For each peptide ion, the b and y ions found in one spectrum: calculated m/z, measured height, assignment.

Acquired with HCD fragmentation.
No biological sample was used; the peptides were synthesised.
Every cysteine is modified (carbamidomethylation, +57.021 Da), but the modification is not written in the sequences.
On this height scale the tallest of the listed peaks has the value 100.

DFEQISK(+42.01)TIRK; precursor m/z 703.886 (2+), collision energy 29
147.113 22 y(1)
263.103 44 b(2)
303.214 11 y(2)
392.145 33 b(3)
508.317 21 y(8)^2
517.346 11 y(4)
520.204 39 b(4)
572.838 38 y(9)^2
646.372 33 y(10)^2
687.451 9 y(5)
774.483 100 y(6)
887.567 54 y(7)
1015.626 38 y(8)
1144.668 19 y(9)

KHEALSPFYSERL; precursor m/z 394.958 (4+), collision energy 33
132.102 16 y(1)
252.642 2 y(4)^2
266.161 11 b(2)
288.203 10 y(2)
290.166 2 b(5)^2
304.164 5 b(8)^3
333.682 22 b(6)^2
382.208 29 b(7)^2
395.204 100 b(3)
417.246 18 y(3)
455.743 2 b(8)^2
466.241 4 b(4)
504.278 89 y(4)
579.325 5 b(5)
666.357 15 b(6)
667.341 45 y(5)
814.409 2 y(6)

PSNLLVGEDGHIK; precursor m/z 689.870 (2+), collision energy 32
147.113 12 y(1)
185.092 29 b(2)
260.197 8 y(2)
299.135 73 b(3)
397.256 8 y(3)
412.219 69 b(4)
454.277 30 y(4)
525.303 29 b(5)
560.275 10 b(11)^2
569.304 16 y(5)
597.828 2 y(11)^2
624.372 11 b(6)
641.344 3 y(12)^2
698.347 11 y(6)
755.368 96 y(7)
854.437 100 y(8)
925.463 2 b(9)
967.521 66 y(9)
982.484 1 b(10)
1080.605 18 y(10)
1119.543 6 b(11)
1194.648 14 y(11)
1232.627 1 b(12)
1281.680 15 y(12)

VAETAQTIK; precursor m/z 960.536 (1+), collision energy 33
147.113 34 y(1)
171.113 28 b(2)
260.197 23 y(2)
300.155 41 b(3)
361.245 100 y(3)
401.203 46 b(4)
489.303 89 y(4)
560.340 65 y(5)
600.299 44 b(6)
661.388 74 y(6)
701.346 74 b(7)
790.430 40 y(7)
861.468 17 y(8)

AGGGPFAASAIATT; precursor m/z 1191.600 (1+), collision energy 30
243.109 5 b(4)
340.162 14 b(5)
487.230 81 b(6)
558.267 100 b(7)
629.304 76 b(8)
716.336 36 b(9)
787.373 62 b(10)
900.457 33 b(11)
971.495 16 b(12)

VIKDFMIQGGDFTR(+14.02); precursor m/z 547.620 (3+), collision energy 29
189.135 6 y(1)
213.160 7 b(2)
290.182 6 y(2)
333.664 1 y(6)^2
397.693 3 y(7)^2
437.251 20 y(3)
552.278 7 y(4)
603.350 6 b(5)
609.299 15 y(5)
666.321 100 y(6)
714.851 16 y(12)^2
734.391 42 b(6)
794.379 38 y(7)
847.475 15 b(7)
907.463 5 y(8)

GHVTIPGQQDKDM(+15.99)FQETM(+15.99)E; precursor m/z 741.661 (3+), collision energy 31
148.060 73 y(1)
195.088 100 b(2)
294.156 66 b(3)
295.096 77 y(2)
303.174 3 b(6)^2
331.685 1 b(7)^2
395.204 51 b(4)
395.714 2 b(8)^2
396.144 37 y(3)
508.288 61 b(5)
525.186 4 y(4)
638.818 5 b(12)^2
653.252 4 y(10)^2
662.362 5 b(7)
712.335 16 b(13)^2
781.311 2 y(12)^2
785.870 20 b(14)^2
790.421 6 b(8)
849.899 7 b(15)^2
858.348 3 y(14)^2
914.420 7 b(16)^2
964.944 5 b(17)^2
1033.506 2 b(10)
1038.462 19 b(18)^2

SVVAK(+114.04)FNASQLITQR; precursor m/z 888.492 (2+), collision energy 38
175.119 41 y(1)
187.108 40 b(2)
286.176 28 b(3)
303.178 7 y(2)
404.225 38 y(3)
517.309 17 y(4)
630.393 8 y(5)
758.452 11 y(6)
845.484 34 y(7)
916.521 31 y(8)
1030.564 61 y(9)
1177.632 100 y(10)
1259.674 11 b(11)
1419.770 19 y(11)
1490.807 18 y(12)

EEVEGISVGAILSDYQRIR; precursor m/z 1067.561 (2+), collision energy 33
175.119 48 y(1)
259.092 16 b(2)
288.203 6 y(2)
358.161 6 b(3)
487.203 4 b(4)
544.225 14 b(5)
646.359 16 y(11)^2
657.309 14 b(6)
695.894 6 y(12)^2
735.426 78 y(5)
739.410 18 y(13)^2
824.462 100 y(15)^2
888.984 6 y(16)^2
938.518 62 y(17)^2
1003.039 24 y(18)^2
1291.712 18 y(11)
1477.812 6 y(13)

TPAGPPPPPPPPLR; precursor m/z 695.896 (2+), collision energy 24
175.119 3 y(1)
199.108 4 b(2)
270.145 4 b(3)
327.166 10 b(4)
387.237 2 y(7)^2
424.219 12 b(5)
435.763 16 y(8)^2
482.309 2 y(4)
484.290 16 y(9)^2
521.272 4 b(6)
532.816 100 y(10)^2
561.327 11 y(11)^2
579.361 3 y(5)
596.846 4 y(12)^2
618.325 3 b(7)
645.372 10 y(13)^2
676.414 5 y(6)
715.377 2 b(8)
773.467 9 y(7)
812.430 2 b(9)
870.520 18 y(8)
967.572 31 y(9)
1064.625 11 y(10)
1121.647 5 y(11)
1192.684 5 y(12)
1216.672 1 b(13)

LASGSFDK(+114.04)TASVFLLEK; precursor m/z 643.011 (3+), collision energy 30
147.113 23 y(1)
185.128 100 b(2)
272.160 13 b(3)
276.155 35 y(2)
325.200 2 y(5)^2
374.734 2 y(6)^2
389.239 45 y(3)
416.214 3 b(5)
502.324 34 y(4)
563.282 4 b(6)
625.361 14 y(10)^2
649.392 74 y(5)
678.309 6 b(7)
682.875 11 y(11)^2
748.460 29 y(6)
756.409 15 y(12)^2
799.925 13 y(13)^2
828.436 15 y(14)^2
835.492 98 y(7)
871.952 80 y(15)^2
906.529 69 y(8)
920.447 5 b(8)
1007.577 63 y(9)
1021.495 3 b(9)
1092.532 3 b(10)
1249.715 11 y(10)
1364.742 12 y(11)

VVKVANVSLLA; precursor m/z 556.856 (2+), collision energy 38
199.144 27 b(2)
203.139 100 y(2)
306.197 6 b(6)^2
316.223 2 y(3)
327.239 9 b(3)
355.732 7 b(7)^2
399.248 10 b(8)^2
426.307 19 b(4)
497.345 11 b(5)
507.321 1 y(10)^2
611.388 30 b(6)
710.456 25 b(7)
797.488 29 b(8)
910.572 19 b(9)
914.567 2 y(9)

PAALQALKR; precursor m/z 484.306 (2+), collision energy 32
169.097 69 b(2)
175.119 31 y(1)
240.134 75 b(3)
303.214 8 y(2)
308.200 4 y(5)^2
353.218 14 b(4)
364.742 10 y(6)^2
400.261 26 y(7)^2
416.298 10 y(3)
435.780 33 y(8)^2
481.277 6 b(5)
487.335 38 y(4)
552.314 6 b(6)
615.394 71 y(5)
665.398 3 b(7)
728.478 46 y(6)
793.493 2 b(8)
799.515 100 y(7)
870.552 72 y(8)

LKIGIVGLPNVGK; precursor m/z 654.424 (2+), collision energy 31
147.113 14 y(1)
204.134 22 y(2)
242.186 76 b(2)
303.203 10 y(3)
355.270 43 b(3)
412.292 23 b(4)
417.246 3 y(4)
477.293 2 y(10)^2
514.298 100 y(5)
525.376 20 b(5)
597.882 33 y(12)^2
624.444 17 b(6)
627.382 11 y(6)
681.466 6 b(7)
684.404 66 y(7)
783.472 65 y(8)
794.550 12 b(8)
896.556 14 y(9)
953.578 74 y(10)
1005.646 5 b(10)
1066.662 75 y(11)
1104.714 5 b(11)
1161.735 2 b(12)